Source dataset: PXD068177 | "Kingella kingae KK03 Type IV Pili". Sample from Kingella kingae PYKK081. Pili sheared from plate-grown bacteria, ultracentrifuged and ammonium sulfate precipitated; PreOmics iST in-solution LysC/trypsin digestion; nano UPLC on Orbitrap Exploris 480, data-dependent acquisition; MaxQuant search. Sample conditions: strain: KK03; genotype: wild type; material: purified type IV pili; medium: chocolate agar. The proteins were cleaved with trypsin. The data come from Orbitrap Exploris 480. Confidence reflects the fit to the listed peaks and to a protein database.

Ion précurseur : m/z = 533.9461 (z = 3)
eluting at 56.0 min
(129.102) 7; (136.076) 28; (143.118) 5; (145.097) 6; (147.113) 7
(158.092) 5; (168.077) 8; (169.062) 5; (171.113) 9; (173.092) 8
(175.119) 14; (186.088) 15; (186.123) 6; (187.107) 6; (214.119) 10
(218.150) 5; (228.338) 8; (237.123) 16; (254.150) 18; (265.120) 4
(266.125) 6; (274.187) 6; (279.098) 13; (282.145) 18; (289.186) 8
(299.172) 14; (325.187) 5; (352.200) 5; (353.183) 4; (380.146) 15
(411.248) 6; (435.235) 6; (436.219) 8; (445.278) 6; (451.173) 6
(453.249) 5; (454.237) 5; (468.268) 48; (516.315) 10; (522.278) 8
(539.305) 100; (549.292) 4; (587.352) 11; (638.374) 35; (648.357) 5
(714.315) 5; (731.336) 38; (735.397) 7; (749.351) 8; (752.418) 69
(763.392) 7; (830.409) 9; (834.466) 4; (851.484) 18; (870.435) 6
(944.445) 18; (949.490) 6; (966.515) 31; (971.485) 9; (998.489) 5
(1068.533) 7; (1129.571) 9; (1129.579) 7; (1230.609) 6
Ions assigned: 136.076 immonium Y | 143.118 internal GI-CO | 145.097 internal AT-CO | 158.092 a2 | 168.077 b2-H2O | 169.062 b2-NH3 | 171.113 internal GI | 173.092 internal AT | 175.119 y1 | 186.088 b2 | 186.123 internal VN-CO | 214.119 internal VN | 237.123 internal TY-CO | 265.120 internal TY | 266.125 internal AGH | 274.187 y2 | 279.098 internal YD | 282.145 b3-NH3 | 299.172 b3 | 352.200 b4-H2O | 353.183 b4-NH3 | 380.146 internal TYD | 411.248 y3 | 453.249 b5-H2O | 468.268 y4 | 522.278 y5-NH3 | 539.305 y5 | 638.374 y6 | 731.336 b7-H2O | 735.397 y7-NH3 | 749.351 b7 | 752.418 y7 | 830.409 b8-H2O | 834.466 y8-NH3 | 851.484 y8 | 944.445 b9-H2O | 949.490 y9-NH3 | 966.515 y9 | 1129.571 y10
Peptide: QGIATYDVNVAGHVR (confidence 99%)
Mods: none
Monoisotopic mass: 1598.8165 Da
Mass error: -0.0 ppm
Share of listed intensity explained: 78%
Bonds covered: 12 of 14
Protein: Transferrin-binding protein 2 (tbpB_2, A0AAX2J797)
Organism: Kingella kingae
Neutral mass: 1598.816 Da